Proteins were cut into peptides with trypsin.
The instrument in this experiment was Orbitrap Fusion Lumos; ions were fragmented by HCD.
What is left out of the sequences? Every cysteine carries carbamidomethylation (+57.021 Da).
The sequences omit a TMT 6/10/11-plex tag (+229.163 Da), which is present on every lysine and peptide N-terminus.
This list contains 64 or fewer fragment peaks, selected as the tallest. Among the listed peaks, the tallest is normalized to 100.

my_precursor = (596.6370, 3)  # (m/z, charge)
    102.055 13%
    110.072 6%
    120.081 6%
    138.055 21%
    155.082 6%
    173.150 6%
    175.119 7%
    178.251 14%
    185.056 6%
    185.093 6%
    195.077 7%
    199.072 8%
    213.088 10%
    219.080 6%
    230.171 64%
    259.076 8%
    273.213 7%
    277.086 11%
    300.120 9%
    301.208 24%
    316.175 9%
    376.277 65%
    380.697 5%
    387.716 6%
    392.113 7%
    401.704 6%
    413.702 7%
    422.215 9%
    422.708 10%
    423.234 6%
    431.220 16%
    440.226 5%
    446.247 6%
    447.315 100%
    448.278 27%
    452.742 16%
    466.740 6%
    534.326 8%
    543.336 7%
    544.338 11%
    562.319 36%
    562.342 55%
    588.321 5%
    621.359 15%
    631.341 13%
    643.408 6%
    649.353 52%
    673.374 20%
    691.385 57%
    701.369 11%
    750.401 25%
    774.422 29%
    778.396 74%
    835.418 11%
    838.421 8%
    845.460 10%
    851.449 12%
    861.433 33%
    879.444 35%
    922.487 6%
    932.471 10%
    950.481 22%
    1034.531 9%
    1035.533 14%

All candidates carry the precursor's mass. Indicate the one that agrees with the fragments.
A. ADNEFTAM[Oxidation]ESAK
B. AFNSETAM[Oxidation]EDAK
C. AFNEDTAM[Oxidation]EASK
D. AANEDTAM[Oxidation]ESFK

B: AFNSETAM[Oxidation]EDAK. Totals of matched b and y ions: 3 for A, 12 for B, 4 for C and 2 for D.

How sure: 99%
Matched peaks:
y2: 447.315
b5: 778.396
y1: 376.277
intact tag: 230.171
y4: 691.385
y3: 562.342
b4: 649.353
b3: 562.319
b6: 879.444
b6-H2O: 861.433
y5-CH4SO: 774.422
b2: 448.278
a5: 750.401
b1: 301.208
b7: 950.481
y4-H2O: 673.374
a4: 621.359
imm. E: 102.055
b4-H2O: 631.341
a6: 851.449
internal M[Oxidation]E: 277.086
b7-H2O: 932.471
y6-CH4SO: 845.460
internal M[Oxidation]E-H2O: 259.076
y5: 838.421
a3: 534.326
a1: 273.213
internal M[Oxidation]ED: 392.113
imm. F: 120.081
a7: 922.487
internal AM[Oxidation]: 219.080